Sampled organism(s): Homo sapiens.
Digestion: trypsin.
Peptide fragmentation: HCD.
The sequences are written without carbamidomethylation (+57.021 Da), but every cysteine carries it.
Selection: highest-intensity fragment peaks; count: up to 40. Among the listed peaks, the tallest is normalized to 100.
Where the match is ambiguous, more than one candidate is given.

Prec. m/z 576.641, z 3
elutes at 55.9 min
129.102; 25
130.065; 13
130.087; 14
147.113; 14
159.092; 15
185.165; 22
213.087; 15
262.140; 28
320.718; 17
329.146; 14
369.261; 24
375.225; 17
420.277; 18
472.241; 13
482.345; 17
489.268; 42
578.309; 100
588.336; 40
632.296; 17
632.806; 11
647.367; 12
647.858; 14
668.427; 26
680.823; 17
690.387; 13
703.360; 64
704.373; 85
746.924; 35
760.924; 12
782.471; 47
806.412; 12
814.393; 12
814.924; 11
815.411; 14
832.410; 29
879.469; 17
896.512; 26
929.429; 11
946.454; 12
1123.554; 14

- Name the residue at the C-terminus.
  Residue: lysine (K).

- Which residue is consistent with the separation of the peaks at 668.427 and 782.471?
  The gap amounts to 114.044; the matching residue is asparagine (N) at residue mass 114.043.

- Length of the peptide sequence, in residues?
  14 residues long.

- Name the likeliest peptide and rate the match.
  VLRIWNNEDVNLDK
Estimated probability: 99%

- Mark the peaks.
  y1 (147.113), y2 (262.140), y3 (375.225), y4 (489.268), y5 (588.336), y6 (703.360), y7 (832.410), y8 (946.454), y13++ (814.924), b3 (369.261), b4 (482.345), b5 (668.427), b6 (782.471), b7 (896.512), y1-H2O (129.102), y1-NH3 (130.087), y4-NH3 (472.241), y7-H2O (814.393), y8-NH3 (929.429), y13-NH3++ (806.412), b9-NH3 (1123.554), a2 (185.165), int. DVN (329.146), imm W (159.092)

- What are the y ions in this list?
  y1, y2, y3, y4, y5, y6, y7, y8 and y13.

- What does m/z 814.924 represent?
  The peak at m/z 814.924 is the ion y13++, which here means the last 13 residues (LRIWNNEDVNLDK), charge 2+.

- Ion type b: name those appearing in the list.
  b3, b4, b5, b6 and b7.

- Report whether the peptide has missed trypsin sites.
  1, C-terminal to R3.